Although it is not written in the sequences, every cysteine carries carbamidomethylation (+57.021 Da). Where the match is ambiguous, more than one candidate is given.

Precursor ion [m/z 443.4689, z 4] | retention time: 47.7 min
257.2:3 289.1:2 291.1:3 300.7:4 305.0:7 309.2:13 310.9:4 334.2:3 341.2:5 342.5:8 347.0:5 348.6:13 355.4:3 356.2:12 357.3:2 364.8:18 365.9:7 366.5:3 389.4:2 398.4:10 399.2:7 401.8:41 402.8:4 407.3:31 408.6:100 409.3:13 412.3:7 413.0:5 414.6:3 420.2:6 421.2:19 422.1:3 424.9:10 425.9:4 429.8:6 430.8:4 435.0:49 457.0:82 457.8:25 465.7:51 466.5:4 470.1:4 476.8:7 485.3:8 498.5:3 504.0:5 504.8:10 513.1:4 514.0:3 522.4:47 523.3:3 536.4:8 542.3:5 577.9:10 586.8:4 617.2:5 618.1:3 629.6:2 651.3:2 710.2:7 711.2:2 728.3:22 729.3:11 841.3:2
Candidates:
#1 FIHDSQIQANFEHGK (confidence 99%)
Modified residues: none
Formula: C79H115N23O24
Theoretical neutral mass: 1769.8485 Da
Cleavages seen: 6 of 14
Peaks accounted for: [(465.7, "y8^2"), (522.4, "y9^2"), (401.8, "y7^2"), (728.3, "b6"), (421.2, "b7^2"), (364.8, "b6^2"), (309.2, "y5^2"), (348.6, "y9^3"), (729.3, "b6 iso1"), (398.4, "b3"), (577.9, "b10^2"), (341.2, "y3"), (617.2, "y5"), (841.3, "b7")]

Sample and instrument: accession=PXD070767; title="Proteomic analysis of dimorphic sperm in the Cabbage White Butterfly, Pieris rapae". Source species: Pieris rapae rapae. The proteins were cleaved with trypsin. The peptide ions were fragmented by CID; the mass spectrometer was Orbitrap Fusion Lumos. Expect fragment mass errors of up to 0.5 m/z.